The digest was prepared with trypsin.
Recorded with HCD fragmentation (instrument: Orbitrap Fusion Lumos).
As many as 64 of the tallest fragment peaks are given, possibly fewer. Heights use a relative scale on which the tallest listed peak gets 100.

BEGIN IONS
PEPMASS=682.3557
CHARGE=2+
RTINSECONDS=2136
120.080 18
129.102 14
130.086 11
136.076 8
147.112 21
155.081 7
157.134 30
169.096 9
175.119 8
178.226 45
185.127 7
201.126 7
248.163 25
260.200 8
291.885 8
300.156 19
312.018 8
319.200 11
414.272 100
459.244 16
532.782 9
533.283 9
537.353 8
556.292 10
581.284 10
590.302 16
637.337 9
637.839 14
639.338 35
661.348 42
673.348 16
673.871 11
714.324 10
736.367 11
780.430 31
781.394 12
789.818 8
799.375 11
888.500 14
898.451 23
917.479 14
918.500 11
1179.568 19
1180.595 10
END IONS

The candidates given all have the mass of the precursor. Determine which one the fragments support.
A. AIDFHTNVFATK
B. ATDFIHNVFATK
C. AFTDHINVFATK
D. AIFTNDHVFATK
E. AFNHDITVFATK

A: AIDFHTNVFATK. The number of matched b and y ions is 13 for A, 5 for B, 5 for C, 8 for D and 5 for E.

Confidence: confident
Peak labels:
* 120.080 = immonium F
* 129.102 = y1-18
* 130.086 = y1-17
* 147.112 = y1
* 157.134 = a2
* 185.127 = b2
* 248.163 = y2
* 300.156 = b3
* 319.200 = y3
* 459.244 = y8^2
* 532.782 = y9^2
* 533.283 = y9^2 M+1
* 581.284 = y10-18^2
* 590.302 = y10^2
* 637.839 = y11-18^2
* 673.348 = parent-18^2
* 780.430 = y7
* 799.375 = b7
* 898.451 = b8
* 917.479 = y8
* 1179.568 = y10